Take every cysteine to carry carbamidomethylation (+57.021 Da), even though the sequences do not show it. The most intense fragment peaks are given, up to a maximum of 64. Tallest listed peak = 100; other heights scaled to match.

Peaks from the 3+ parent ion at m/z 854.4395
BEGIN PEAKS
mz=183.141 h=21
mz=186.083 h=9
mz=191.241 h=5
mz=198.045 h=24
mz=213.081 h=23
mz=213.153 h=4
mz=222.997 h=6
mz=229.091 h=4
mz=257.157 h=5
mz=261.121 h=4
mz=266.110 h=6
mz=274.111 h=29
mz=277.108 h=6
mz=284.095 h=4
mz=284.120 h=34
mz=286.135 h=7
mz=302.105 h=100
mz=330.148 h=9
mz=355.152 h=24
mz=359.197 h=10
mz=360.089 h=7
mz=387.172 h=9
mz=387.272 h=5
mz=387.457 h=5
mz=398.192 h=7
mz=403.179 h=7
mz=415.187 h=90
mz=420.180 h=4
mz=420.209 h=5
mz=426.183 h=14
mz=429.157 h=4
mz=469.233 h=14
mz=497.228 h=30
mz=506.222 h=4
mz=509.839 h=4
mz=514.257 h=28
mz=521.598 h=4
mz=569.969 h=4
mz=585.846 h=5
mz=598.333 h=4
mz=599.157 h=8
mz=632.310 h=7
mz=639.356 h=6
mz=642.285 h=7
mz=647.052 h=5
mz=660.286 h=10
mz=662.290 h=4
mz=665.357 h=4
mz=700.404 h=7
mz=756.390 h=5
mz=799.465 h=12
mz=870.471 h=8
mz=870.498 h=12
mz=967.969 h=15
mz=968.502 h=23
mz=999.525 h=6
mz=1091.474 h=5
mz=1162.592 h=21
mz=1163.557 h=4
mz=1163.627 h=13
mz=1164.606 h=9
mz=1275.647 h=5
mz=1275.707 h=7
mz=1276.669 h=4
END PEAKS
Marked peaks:
internal PD 213.081
internal LV 213.153
a_2 274.111
b_2-H2O 284.095
internal PDA 284.120
b_2 302.105
internal PDAA 355.152
y_3 359.197
b_3 415.187
internal PDAAA 426.183
internal PDAAAA 497.228
b_4 514.257
y_6 700.404
y_7 799.465
y_8 870.498
y_18(2+) 967.969
y_9 999.525
y_10 1162.592
y_11 1275.707
Sequences that fit:
  DWLVIPDAAAAYIYEAVNKVSPR [confident]
Formula: C119H181N29O34; Error: -14.0 ppm; Explained intensity: 59%; Precursor neutral mass: 2560.297 Da; Residues whose order the peaks leave open: D1-W2, P6-Y12, N18-V20, S21-R23

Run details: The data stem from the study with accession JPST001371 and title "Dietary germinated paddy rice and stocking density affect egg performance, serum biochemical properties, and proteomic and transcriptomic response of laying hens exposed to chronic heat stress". The biological material was derived from Gallus gallus. Laying hens under chronic cyclic heat stress were raised at low or high stocking density and fed diets with 0, 74 or 148 g/kg germinated paddy rice in a 2 × 3 factorial design. Serum was sampled at 0, 7 and 14 weeks and analysed by shotgun proteomics to find proteins responding to density and diet. Experimental condition: strain: Hy-line Brown; material: serum; heat stress: chronic cyclic 27-35 °C; method: nanoLC-MS/MS Q-TOF positive mode. Enzyme used for proteolysis: trypsin.